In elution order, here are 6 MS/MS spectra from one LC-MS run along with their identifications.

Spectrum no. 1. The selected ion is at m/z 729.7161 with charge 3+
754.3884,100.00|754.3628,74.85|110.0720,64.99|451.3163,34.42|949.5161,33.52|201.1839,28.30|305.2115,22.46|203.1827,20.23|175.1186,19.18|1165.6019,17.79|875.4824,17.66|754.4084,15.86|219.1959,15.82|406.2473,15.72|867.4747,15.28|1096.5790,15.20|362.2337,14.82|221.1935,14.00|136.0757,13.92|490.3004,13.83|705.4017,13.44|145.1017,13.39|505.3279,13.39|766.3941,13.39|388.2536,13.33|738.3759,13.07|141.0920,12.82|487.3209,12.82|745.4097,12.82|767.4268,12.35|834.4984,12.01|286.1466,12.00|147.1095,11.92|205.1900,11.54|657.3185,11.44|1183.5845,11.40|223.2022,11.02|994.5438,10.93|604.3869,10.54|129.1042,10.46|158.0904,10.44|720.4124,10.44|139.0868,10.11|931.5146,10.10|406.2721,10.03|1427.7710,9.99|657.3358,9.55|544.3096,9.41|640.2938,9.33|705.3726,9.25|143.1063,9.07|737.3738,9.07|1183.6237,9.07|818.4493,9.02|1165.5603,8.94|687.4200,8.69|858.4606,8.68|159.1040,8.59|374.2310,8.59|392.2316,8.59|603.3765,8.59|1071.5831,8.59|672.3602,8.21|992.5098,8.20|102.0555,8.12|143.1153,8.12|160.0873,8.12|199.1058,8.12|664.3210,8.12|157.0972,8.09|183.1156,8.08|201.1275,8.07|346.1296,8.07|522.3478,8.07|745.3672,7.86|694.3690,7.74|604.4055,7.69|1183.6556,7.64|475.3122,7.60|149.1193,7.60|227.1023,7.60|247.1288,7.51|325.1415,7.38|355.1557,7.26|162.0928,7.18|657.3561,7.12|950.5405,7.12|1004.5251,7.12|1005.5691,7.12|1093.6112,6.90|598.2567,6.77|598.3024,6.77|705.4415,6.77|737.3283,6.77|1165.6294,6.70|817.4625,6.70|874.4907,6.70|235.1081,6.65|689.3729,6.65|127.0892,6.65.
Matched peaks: y1 +R (175.1186); y5 (657.3358); y6 +P (754.3884); y7 +L (867.4747); y8 +H (1004.5251); b2 +(itraq8)-TV (505.3279); b3 +V (604.4055); b4 +T (705.4415); b5 +E (834.4984); b6 +D (949.5161); b7 +F (1096.5790); b8 +S (1183.6237); y1-NH3 (158.0904); y2-NH3 (286.1466); y5-NH3 (640.2938); b2-H2O (487.3209); b6-H2O (931.5146); b8-H2O (1165.6019); E immonium (102.0555); H immonium (110.0720); intact tag (305.2115)
Proposed peptide: (itraq8)-TVVTEDFSHLPPEQQR
Estimated confidence: probable
Other possibilities: none found
Explained intensity: 32%
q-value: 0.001
Neutral mass: 2186.126 Da

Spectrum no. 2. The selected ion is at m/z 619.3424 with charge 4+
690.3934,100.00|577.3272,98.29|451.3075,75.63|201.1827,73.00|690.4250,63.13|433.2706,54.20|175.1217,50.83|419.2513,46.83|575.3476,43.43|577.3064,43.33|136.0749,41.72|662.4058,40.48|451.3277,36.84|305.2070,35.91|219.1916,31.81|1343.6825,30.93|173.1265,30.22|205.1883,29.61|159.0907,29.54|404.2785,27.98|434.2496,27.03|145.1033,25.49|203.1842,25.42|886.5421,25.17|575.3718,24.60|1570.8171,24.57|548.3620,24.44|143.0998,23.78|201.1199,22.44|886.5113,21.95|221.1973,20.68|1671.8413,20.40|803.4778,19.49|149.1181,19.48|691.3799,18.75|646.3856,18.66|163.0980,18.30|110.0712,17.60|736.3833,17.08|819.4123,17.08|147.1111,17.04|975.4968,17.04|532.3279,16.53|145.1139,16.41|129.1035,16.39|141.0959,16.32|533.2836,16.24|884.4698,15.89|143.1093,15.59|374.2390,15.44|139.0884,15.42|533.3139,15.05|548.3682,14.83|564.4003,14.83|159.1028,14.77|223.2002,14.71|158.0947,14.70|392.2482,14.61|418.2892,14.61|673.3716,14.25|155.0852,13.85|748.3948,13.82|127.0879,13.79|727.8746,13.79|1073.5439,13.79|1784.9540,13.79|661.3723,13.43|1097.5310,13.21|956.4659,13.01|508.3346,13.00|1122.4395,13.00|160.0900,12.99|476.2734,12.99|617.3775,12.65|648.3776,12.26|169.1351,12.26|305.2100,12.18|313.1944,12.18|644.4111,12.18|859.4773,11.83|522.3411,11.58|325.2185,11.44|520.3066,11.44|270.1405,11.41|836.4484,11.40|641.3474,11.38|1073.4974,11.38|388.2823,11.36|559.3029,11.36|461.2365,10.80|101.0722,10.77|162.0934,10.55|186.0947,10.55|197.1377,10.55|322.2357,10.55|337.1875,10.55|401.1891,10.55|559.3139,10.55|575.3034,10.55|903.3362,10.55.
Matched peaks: y1 +R (175.1217); y4 +STL (476.2734); y5 +V (575.3476); y7 +ED (819.4123); y8 +R (975.4968); y12 (1343.6825); y13 2+ +Q (736.3833); y14 +V (1570.8171); y15 +T (1671.8413); y15 2+ (836.4484); b1 +(itraq8)-N (419.2513); b2 +T (520.3066); b3 +G (577.3272); b4 +L (690.3934); b5 +I (803.4778); b14 (1784.9540); y1-NH3 (158.0947); y9-NH3 (1073.4974); y13-NH3 2+ (727.8746); b3-H2O (559.3139); b4-NH3 (673.3716); b6-H2O (886.5421); b14-NH3 2+ (884.4698); a4 (662.4058); intact tag (305.2100)
Proposed peptide: (itraq8)-NTGLITVQGPVDREDVSTLR
Estimated confidence: confident
Other possibilities: none found
Explained intensity: 31%
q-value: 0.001
Neutral mass: 2473.340 Da

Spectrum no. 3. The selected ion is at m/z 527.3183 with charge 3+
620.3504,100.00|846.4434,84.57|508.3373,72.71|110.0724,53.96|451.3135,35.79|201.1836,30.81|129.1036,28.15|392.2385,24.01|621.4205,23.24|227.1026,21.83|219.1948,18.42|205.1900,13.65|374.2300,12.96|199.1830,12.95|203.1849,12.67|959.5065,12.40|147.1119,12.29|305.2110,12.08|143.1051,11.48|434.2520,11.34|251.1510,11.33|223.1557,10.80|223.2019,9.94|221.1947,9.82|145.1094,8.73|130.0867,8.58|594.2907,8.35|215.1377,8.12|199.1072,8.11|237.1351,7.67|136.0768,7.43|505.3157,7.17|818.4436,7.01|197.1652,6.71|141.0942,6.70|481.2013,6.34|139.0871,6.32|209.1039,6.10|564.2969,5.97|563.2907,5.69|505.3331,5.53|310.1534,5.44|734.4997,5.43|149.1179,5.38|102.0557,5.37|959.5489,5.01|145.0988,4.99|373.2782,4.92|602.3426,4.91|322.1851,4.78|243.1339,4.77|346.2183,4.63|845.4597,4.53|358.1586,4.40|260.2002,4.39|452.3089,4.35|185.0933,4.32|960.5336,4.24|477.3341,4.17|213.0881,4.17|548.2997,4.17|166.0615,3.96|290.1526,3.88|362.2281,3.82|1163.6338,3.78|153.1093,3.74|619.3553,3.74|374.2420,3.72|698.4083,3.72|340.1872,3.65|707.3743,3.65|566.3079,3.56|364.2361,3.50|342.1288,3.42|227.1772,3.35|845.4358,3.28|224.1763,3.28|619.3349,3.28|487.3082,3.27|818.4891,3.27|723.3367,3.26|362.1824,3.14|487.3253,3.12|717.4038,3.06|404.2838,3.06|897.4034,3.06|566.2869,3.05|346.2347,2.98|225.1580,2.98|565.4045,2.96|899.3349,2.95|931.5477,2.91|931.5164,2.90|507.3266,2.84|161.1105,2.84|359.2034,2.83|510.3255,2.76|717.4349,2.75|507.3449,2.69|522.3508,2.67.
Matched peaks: y1 +K(itraq8) (451.3135); y2 +G (508.3373); y3 +L (621.4205); y4 +L (734.4997); b1 +(itraq8)-S (392.2385); b2 +I (505.3331); b3 +D (620.3504); b4 +P (717.4038); b5 +E (846.4434); b2-H2O (487.3082); b3-H2O (602.3426); a2 (477.3341); int. PEL (340.1872); int. DPE (342.1288); E immonium (102.0557); intact tag (305.2110)
Proposed peptide: (itraq8)-SIDPELLGK(itraq8)
Estimated confidence: confident
Other possibilities: none found
Explained intensity: 40%
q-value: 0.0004
Neutral mass: 1578.933 Da

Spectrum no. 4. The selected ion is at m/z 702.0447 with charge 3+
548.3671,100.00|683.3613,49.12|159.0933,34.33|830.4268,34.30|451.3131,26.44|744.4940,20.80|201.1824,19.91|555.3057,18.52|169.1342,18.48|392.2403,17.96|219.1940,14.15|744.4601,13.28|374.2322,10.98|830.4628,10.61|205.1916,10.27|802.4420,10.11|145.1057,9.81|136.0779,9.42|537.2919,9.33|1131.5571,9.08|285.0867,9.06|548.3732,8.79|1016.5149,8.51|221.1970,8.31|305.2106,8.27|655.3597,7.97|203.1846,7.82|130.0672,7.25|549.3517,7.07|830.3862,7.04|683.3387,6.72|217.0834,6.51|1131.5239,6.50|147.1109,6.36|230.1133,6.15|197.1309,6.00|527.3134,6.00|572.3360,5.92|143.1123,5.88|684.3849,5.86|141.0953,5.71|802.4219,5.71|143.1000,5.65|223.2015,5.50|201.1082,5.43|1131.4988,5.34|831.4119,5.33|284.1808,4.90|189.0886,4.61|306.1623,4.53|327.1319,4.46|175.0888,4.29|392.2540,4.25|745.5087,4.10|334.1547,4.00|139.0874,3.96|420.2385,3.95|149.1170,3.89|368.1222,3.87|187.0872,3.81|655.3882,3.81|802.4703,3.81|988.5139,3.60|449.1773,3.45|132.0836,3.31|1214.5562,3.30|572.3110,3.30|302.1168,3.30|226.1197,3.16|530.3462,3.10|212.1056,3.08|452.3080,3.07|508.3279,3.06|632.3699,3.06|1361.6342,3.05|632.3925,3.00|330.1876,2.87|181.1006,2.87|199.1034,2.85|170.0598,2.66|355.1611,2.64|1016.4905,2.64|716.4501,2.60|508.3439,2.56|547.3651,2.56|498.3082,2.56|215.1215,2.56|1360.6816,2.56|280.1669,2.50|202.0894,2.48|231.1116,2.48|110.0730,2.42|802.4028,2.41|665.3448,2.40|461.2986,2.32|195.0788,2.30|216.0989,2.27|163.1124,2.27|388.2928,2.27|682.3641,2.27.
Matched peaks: y1 +K(itraq8) (451.3131); y2 +P (548.3732); y4 +PV (744.4940); b1 +(itraq8)-S (392.2403); b2 +Y (555.3057); b3 +Q (683.3613); b4 +F (830.4268); b5 +W (1016.5149); b6 +D (1131.5571); b2-H2O (537.2919); b3-H2O (665.3448); b7-H2O (1214.5562); a2 (527.3134); a3 (655.3597); a4 (802.4420); a5 (988.5139); int. FWD (449.1773); Y immonium (136.0779); W immonium (159.0933); intact tag (305.2106)
Proposed peptide: (itraq8)-SYQFWDTQPVPK(itraq8)
Estimated confidence: confident
Other possibilities: none found
Explained intensity: 37%
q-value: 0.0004
Neutral mass: 2103.112 Da

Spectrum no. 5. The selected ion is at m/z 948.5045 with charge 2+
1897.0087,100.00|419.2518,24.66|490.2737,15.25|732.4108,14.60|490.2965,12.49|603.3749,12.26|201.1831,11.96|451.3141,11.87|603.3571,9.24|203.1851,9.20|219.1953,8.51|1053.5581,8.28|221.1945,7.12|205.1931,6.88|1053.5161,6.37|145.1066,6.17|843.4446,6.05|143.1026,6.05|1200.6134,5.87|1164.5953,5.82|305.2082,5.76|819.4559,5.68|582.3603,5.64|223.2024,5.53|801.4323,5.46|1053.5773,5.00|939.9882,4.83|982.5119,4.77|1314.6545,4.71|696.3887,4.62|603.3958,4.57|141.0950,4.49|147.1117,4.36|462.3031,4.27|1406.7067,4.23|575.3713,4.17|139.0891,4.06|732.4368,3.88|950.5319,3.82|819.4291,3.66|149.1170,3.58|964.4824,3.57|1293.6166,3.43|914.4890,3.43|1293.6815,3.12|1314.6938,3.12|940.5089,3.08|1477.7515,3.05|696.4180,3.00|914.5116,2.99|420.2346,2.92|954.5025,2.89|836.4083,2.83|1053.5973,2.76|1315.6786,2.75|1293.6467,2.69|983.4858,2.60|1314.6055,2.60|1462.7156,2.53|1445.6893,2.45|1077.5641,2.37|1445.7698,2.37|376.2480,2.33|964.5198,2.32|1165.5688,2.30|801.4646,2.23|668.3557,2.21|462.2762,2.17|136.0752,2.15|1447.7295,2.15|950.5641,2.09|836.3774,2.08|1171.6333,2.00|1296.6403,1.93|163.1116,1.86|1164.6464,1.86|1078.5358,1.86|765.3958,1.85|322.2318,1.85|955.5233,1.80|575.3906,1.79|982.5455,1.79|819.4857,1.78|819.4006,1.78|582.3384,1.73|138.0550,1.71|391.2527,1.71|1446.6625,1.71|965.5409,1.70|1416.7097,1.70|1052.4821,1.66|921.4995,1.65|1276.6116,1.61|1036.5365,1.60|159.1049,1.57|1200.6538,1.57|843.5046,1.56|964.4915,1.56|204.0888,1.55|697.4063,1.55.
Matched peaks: y1 +K(itraq8) (451.3141); y2 +M (582.3603); y3 +N (696.3887); y5 +AF (914.5116); y6 +Y (1077.5641); y7 +S (1164.5953); y8 +E (1293.6467); y9 +L (1406.7067); y10 +A (1477.7515); b1 +(itraq8)-N (419.2518); b2 +A (490.2965); b3 +L (603.3749); b4 +E (732.4108); b5 +S (819.4559); b6 +Y (982.5119); b7 +A (1053.5581); b8 +F (1200.6134); b9 +N (1314.6545); b10 +M (1445.6893); y8-NH3 (1276.6116); b5-H2O (801.4323); b6-H2O (964.4915); b7-NH3 (1036.5365); b9-H2O (1296.6403); a1 (391.2527); a2 (462.3031); a3 (575.3906); p-NH3 2+ (939.9882); Y immonium (136.0752); intact tag (305.2082)
Proposed peptide: (itraq8)-NALESYAFNMK(itraq8)
Estimated confidence: confident
Other possibilities: none found
Explained intensity: 33%
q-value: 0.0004
Neutral mass: 1894.994 Da

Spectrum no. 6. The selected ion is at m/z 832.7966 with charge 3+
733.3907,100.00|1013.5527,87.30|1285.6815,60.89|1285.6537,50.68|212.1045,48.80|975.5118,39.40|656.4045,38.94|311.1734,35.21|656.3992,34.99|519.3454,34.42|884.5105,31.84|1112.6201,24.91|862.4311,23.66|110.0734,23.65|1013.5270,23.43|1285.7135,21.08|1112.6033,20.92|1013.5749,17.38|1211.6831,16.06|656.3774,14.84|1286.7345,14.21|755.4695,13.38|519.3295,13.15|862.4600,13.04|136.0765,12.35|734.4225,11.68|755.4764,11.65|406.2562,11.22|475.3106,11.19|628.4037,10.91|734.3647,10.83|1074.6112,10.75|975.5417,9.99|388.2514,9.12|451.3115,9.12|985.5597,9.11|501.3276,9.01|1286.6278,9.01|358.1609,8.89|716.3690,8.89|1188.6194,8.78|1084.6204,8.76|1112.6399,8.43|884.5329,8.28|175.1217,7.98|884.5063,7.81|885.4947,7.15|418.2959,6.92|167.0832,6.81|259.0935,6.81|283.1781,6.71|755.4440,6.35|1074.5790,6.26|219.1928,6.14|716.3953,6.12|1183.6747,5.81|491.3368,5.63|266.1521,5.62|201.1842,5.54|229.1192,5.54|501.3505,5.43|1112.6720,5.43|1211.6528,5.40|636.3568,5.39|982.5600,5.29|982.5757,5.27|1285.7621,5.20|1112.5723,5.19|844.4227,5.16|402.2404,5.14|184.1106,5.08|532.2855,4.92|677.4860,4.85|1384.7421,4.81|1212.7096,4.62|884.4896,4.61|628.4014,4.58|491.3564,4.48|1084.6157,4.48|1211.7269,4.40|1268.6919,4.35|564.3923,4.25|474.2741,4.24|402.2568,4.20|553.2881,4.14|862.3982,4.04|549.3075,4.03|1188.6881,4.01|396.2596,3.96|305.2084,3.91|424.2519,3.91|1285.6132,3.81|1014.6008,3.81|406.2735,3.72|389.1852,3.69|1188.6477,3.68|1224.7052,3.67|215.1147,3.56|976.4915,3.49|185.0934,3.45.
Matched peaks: y1 +R (175.1217); y4 +GLG (402.2404); y5 +F (549.3075); y6 +S (636.3568); y7 +P (733.3907); y8 +E (862.4311); y9 +I (975.5118); y10 +V (1074.5790); y11 +N (1188.6477); y12 +P (1285.6815); y13 +V (1384.7421); b1 +(itraq8)-T (406.2562); b2 +L (519.3454); b3 +H (656.4045); b4 +V (755.4695); b5 +E (884.5105); b6 +E (1013.5527); b7 +V (1112.6201); b8 +V (1211.6831); y2-NH3 (215.1147); y5-NH3 (532.2855); y7-NH3 (716.3690); y8-H2O (844.4227); y16-H2O 2+ (862.4600); b2-H2O (501.3276); a2 (491.3564); a3 (628.4037); a6 (985.5597); a7 (1084.6204); int. VEE (358.1609); int. PNVI (424.2519); H immonium (110.0734); intact tag (305.2084)
Proposed peptide: (itraq8)-TLHVEEVVPNVIEPSFGLGR
Estimated confidence: confident
Other possibilities: none found
Explained intensity: 50%
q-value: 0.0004
Neutral mass: 2495.368 Da

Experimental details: Species sampled: Felis catus. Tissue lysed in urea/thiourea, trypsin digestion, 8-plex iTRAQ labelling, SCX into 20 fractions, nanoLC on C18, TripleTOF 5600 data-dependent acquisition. Experimental condition: time: 7 days post-infection. Proteins were proteolysed with trypsin. The instrument was TripleTOF 5600.